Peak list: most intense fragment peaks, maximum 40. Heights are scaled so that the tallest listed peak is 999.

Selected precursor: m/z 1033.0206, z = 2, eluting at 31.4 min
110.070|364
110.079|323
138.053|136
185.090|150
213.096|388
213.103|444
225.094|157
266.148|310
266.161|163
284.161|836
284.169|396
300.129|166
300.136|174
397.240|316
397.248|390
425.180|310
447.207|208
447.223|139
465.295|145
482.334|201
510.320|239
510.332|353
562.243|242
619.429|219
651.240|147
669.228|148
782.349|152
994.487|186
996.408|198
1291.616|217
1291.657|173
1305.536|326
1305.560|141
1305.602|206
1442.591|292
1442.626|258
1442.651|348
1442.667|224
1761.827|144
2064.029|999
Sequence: SPVLIIHGTEDEVIDFSHG
Confidence: near certain, 99%
Lower-ranked matches: n/a
PTMs: none | Formula: C92H141N23O31 | Calculated mass: 2064.0164 Da | Error: +5.0 ppm | Cleavages seen: 11 of 18 | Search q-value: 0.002 | Precursor neutral mass: 2064.027 Da | Stretches of unproven order: S1-P2, G8-E12, V13-I14, H18-G19
Labelled peaks: {"imm(H)": 110.070, "b2": 185.090, "y2": 213.096, "b3-H2O": 266.148, "b3": 284.161, "y3": 300.129, "b4": 397.248, "internal HGTE": 425.180, "y4": 447.207, "a5": 482.334, "b5": 510.332, "y5": 562.243, "b12": 1291.657, "y12": 1305.560, "y13": 1442.626}

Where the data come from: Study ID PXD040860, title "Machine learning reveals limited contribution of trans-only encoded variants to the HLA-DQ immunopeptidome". The sample was sourced from Homo sapiens. Recorded for this sample: run type: fraction series; strain: IHW09063; material: HLA-homozygous B lymphoblastoid cells; medium: RPMI with 15% fetal bovine serum and sodium pyruvate; extract: HLA-DQ-bound peptides (SPVL3 antibody affinity eluate); fraction: RP-HPLC fraction 24. A protease was not used on the sample before the peptides were measured. Instrument for these spectra: TripleTOF 5600.